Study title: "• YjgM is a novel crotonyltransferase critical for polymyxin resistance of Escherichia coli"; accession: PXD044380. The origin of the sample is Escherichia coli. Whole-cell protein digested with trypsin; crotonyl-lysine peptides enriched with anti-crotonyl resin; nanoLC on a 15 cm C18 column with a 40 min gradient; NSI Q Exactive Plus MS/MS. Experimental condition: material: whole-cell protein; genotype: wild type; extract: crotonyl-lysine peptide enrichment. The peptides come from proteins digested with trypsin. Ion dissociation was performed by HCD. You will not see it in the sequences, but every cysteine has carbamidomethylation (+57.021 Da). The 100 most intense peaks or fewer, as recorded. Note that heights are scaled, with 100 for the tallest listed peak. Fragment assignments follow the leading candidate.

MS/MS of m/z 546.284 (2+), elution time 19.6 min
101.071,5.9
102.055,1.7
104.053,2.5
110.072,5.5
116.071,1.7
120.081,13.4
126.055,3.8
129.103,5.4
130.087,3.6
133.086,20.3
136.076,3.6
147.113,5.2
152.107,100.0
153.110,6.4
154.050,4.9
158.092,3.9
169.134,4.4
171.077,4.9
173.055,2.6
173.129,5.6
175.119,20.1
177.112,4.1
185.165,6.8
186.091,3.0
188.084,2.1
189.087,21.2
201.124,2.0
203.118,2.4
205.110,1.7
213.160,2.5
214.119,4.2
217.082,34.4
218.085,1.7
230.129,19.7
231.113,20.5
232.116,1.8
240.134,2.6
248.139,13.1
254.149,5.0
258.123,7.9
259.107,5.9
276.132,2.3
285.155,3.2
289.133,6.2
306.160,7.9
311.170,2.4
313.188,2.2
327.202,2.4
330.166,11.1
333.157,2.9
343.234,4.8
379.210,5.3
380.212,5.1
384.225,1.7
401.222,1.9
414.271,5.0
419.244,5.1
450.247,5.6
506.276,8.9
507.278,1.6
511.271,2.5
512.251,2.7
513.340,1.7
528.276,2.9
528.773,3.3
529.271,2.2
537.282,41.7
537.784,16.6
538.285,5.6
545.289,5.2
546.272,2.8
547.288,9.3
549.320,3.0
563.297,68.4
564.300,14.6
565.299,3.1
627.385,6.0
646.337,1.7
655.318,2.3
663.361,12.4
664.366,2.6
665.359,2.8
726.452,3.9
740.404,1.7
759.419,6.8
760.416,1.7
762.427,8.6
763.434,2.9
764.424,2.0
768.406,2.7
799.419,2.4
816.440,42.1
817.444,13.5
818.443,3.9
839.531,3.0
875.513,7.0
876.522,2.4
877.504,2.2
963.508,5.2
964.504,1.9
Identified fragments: y1 +R at 175.12, y2 +M at 306.16, y3 +I at 419.24, y4 +S at 506.28, y5 +G at 563.30, y6 +K(cr) at 759.42, y7 +G at 816.44, y8 +F at 963.51, b2 +QF at 276.13, b3 +G at 333.16, y1-NH3 at 158.09, y2-NH3 at 289.13, y7-NH3 at 799.42, b2-H2O at 258.12, b2-NH3 at 259.11, b4-H2O at 511.27, b4-NH3 at 512.25, b6-H2O at 655.32, b7-H2O at 768.41, a1 at 101.07, a2 at 248.14, parent-H2O++ at 537.28, int GK(cr)G at 311.17, imm. M at 104.05, imm. F at 120.08, y4 iso1 at 507.28, parent-H2O++ iso1 at 537.78, parent-H2O++ iso2 at 538.29, y5 iso1 at 564.30, y5 iso2 at 565.30, y6 iso1 at 760.42, y7 iso1 at 817.44, y7 iso2 at 818.44, y8 iso1 at 964.50
Interpretation: QFGK(cr)GSIMR, fairly confident, 90%
Modified residues: crotonylation on K4
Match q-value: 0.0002
Protein match: Protein RecA (recA, P0A7G8)
Location: 21-29
Taxon: Escherichia coli
Residues the ladder does not order: none